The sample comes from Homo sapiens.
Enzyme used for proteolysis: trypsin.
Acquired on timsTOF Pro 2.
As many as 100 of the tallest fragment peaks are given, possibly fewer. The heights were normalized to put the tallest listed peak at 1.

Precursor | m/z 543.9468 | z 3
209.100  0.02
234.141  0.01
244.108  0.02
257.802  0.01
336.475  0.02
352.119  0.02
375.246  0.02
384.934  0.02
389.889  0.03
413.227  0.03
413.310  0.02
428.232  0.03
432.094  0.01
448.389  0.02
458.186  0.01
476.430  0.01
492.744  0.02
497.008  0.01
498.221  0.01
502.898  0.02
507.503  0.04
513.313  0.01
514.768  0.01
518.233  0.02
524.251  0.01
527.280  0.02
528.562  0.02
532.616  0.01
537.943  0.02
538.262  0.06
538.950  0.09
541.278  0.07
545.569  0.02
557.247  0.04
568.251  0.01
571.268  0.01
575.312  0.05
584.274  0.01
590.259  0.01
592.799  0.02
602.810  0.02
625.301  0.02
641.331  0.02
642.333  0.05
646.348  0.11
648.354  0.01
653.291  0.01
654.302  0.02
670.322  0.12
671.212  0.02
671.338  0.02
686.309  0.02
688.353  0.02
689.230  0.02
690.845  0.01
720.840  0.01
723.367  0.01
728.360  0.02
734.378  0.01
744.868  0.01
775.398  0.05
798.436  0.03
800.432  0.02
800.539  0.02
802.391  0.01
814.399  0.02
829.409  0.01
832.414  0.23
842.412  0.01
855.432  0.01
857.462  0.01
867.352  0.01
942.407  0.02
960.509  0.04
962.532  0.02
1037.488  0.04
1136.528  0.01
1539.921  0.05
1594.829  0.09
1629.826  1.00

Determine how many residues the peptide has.
The peptide has 14 residues.

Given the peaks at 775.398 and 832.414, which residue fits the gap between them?
Gap: 57.016 | Match: glycine (G) | Residue mass: 57.021

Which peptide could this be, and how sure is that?
RQQQEKGEAEALSR
Match confidence: confident

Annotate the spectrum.
575.31: y5
646.35: y6
775.40: y7
832.41: y8
960.51: y9
413.23: b3
541.28: b4
670.32: b5
855.43: b7
428.23: b7^2
492.74: b8^2
728.36: b13^2
814.40: y8-H2O
524.25: b4-NH3
653.29: b5-NH3
584.27: b10-NH3^2
642.33: a5
537.94: prec-H2O^3
538.26: prec-NH3^3
1629.83: prec

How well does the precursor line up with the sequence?
Calculated m/z: 543.9483; error: -2.7 ppm.

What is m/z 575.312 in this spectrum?
At m/z 575.312: y5, corresponding to the last 5 residues (EALSR), charge 1+.

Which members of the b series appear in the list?
b3, b4, b5, b7, b8 and b13.

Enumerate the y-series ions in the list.
y5, y6, y7, y8 and y9.